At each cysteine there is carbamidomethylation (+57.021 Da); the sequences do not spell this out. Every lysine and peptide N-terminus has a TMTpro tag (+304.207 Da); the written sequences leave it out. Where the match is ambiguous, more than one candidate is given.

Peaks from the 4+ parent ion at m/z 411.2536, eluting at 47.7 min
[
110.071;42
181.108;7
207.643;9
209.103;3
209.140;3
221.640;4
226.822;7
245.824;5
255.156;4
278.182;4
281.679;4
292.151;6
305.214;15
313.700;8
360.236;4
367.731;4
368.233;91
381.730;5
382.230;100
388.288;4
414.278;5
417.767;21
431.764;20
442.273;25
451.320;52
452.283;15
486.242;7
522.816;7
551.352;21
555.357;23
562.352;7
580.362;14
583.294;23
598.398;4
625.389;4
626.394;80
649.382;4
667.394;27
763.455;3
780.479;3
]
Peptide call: HLAHVLSEK (prob. 99%)
PTMs: only the fixed ones
Molecular formula: C62[13C]14H126N16[15N]4O19
Precursor error: -0.4 ppm
Bonds covered: 8 of 8
Observed mass: 1640.985 Da
Stretches of unproven order: none
Fragment annotation:
[
110.071;42 imm H
181.108;7 AH-CO internal
207.643;9 ?
209.103;3 AH internal
209.140;3 ?
221.640;4 b1^2+
226.822;7 ?
245.824;5 ?
255.156;4 b4^3+
278.182;4 b2^2+
281.679;4 y2-H2O^2+
292.151;6 ?
305.214;15 intact tag
313.700;8 b3^2+
360.236;4 ?
367.731;4 ?
368.233;91 ?
381.730;5 ?
382.230;100 b4^2+
388.288;4 ?
414.278;5 a1
417.767;21 ?
431.764;20 b5^2+
442.273;25 b1
451.320;52 y1
452.283;15 ?
486.242;7 ?
522.816;7 b7-H2O^2+
551.352;21 ?
555.357;23 b2
562.352;7 y2-H2O
580.362;14 y2
583.294;23 ?
598.398;4 a3
625.389;4 ?
626.394;80 b3
649.382;4 y3-H2O
667.394;27 y3
763.455;3 b4
780.479;3 y4
]

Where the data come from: The proteins were cleaved with trypsin. Acquired on Orbitrap Fusion Lumos.